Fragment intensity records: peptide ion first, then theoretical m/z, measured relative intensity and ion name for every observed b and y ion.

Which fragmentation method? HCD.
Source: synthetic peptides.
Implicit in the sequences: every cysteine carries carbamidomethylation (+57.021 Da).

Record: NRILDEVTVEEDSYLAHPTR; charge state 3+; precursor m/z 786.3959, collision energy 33
175.119 21 <y1+>
255.643 21 <y4++>
291.161 10 <y5++>
347.703 12 <y6++>
371.198 3 <b6++>
373.219 100 <y3+>
429.235 5 <y7++>
471.256 27 <b8++>
472.751 10 <y8++>
497.319 10 <b4+>
510.278 60 <y4+>
530.265 3 <y9++>
581.315 70 <y5+>
612.346 34 <b5+>
659.307 3 <y11++>
694.399 48 <y6+>
741.389 68 <b6+>
759.365 4 <y13++>
840.457 57 <b7+>
857.463 29 <y7+>
941.505 54 <b8+>
944.495 39 <y8+>
1040.573 36 <b9+>
1059.522 37 <y9+>
1169.616 24 <b10+>
1188.564 24 <y10+>
1298.659 6 <b11+>
1317.607 26 <y11+>
1413.686 4 <b12+>
1416.675 4 <y12+>
1500.718 4 <b13+>

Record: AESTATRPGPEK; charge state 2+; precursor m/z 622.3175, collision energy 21
147.113 11 <y1+>
201.087 19 <b2+>
288.119 4 <b3+>
389.167 6 <b4+>
460.204 5 <b5+>
478.762 9 <y9++>
522.278 100 <y10++>
527.282 35 <y5+>
586.799 6 <y11++>
683.383 5 <y6+>
717.353 36 <b7+>
784.431 19 <y7+>
855.468 15 <y8+>
956.516 7 <y9+>
1043.548 19 <y10+>
1097.522 14 <b11+>

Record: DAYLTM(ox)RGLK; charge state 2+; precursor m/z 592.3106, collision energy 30
147.113 40 <y1+>
187.071 30 <b2+>
260.197 7 <y2+>
317.218 7 <y3+>
350.135 100 <b3+>
361.205 7 <y6++>
417.747 30 <y7++>
462.716 3 <b8++>
463.219 17 <b4+>
473.319 7 <y4+>
499.279 100 <y8++>
534.797 57 <y9++>
564.266 3 <b5+>
620.355 20 <y5+>
721.403 97 <y6+>
834.487 73 <y7+>
867.403 3 <b7+>
924.424 13 <b8+>
997.550 20 <y8+>
1037.508 30 <b9+>

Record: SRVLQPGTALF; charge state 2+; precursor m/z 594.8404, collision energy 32
166.086 33 <y1+>
244.140 3 <b2+>
279.170 19 <y2+>
292.679 4 <b5++>
341.206 1 <b6++>
343.209 3 <b3+>
369.716 7 <b7++>
420.240 19 <b8++>
455.759 9 <b9++>
456.293 11 <b4+>
512.301 2 <b10++>
584.352 100 <b5+>
605.329 21 <y6+>
738.426 9 <b7+>
839.473 15 <b8+>
910.510 87 <b9+>
1023.595 19 <b10+>

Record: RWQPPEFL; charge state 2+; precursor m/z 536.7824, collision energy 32
132.102 22 <y1+>
279.170 26 <y2+>
284.653 5 <b4++>
343.188 6 <b2+>
471.246 85 <b3+>
505.266 8 <y4+>
568.299 4 <b4+>
602.318 40 <y5+>
665.352 1 <b5+>
794.394 100 <b6+>
941.463 25 <b7+>

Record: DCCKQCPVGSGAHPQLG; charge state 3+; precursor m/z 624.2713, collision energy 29
189.123 3 <y2+>
276.065 20 <b2+>
317.182 1 <y3+>
346.628 4 <b5++>
414.235 26 <y4+>
426.643 22 <b6++>
436.096 7 <b3+>
475.170 11 <b7++>
510.267 14 <y11++>
524.704 4 <b8++>
551.294 4 <y5+>
564.190 4 <b4+>
590.282 4 <y12++>
622.331 2 <y6+>
679.352 10 <y7+>
692.249 15 <b5+>
718.359 4 <y14++>
766.384 14 <y8+>
798.375 12 <y15++>
823.406 100 <y9+>
841.845 2 <b15++>
852.280 36 <b6+>
922.474 10 <y10+>
1019.527 15 <y11+>
1048.401 1 <b8+>
1179.557 2 <y12+>

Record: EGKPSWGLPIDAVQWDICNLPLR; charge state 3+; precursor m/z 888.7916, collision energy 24
175.119 9 <y1+>
187.071 2 <b2+>
288.203 3 <y2+>
315.166 6 <b3+>
385.256 100 <y3+>
386.710 2 <y6++>
443.252 3 <y7++>
476.748 3 <b9++>
498.340 15 <y4+>
499.251 2 <b5+>
533.290 2 <b10++>
590.803 9 <b11++>
593.805 15 <y9++>
612.383 15 <y5+>
626.322 26 <b12++>
657.835 12 <y10++>
675.856 11 <b13++>
685.330 4 <b6+>
707.369 3 <y11++>
739.886 13 <b14++>
742.352 2 <b7+>
772.413 39 <y6+>
832.925 7 <b15++>
855.436 29 <b8+>
885.497 21 <y7+>
890.439 8 <b16++>
905.469 9 <y15++>
946.981 2 <b17++>
1000.524 39 <y8+>
1065.573 5 <b10+>
1084.017 2 <b19++>
1127.078 1 <y19++>
1140.560 6 <b20++>
1175.604 2 <y20++>
1180.600 4 <b11+>
1186.604 45 <y9+>
1251.637 9 <b12+>
1314.662 24 <y10+>
1350.705 12 <b13+>
1413.731 2 <y11+>
1478.764 6 <b14+>
1599.795 1 <y13+>

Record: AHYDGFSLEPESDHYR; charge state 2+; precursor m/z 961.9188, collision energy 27
175.119 5 <y1+>
209.103 91 <b2+>
338.182 4 <y2+>
372.167 37 <b3+>
475.241 30 <y3+>
487.194 31 <b4+>
544.215 11 <b5+>
590.268 3 <y4+>
677.300 10 <y5+>
691.283 33 <b6+>
778.315 12 <b7+>
857.871 20 <y14++>
891.400 14 <b8+>
903.396 100 <y7+>
926.400 15 <y15++>
1020.442 50 <b9+>
1032.438 30 <y8+>
1145.522 15 <y9+>
1232.554 40 <y10+>
1246.537 4 <b11+>
1379.623 8 <y11+>
1436.644 28 <y12+>
1448.596 6 <b13+>
1551.671 25 <y13+>
1714.734 34 <y14+>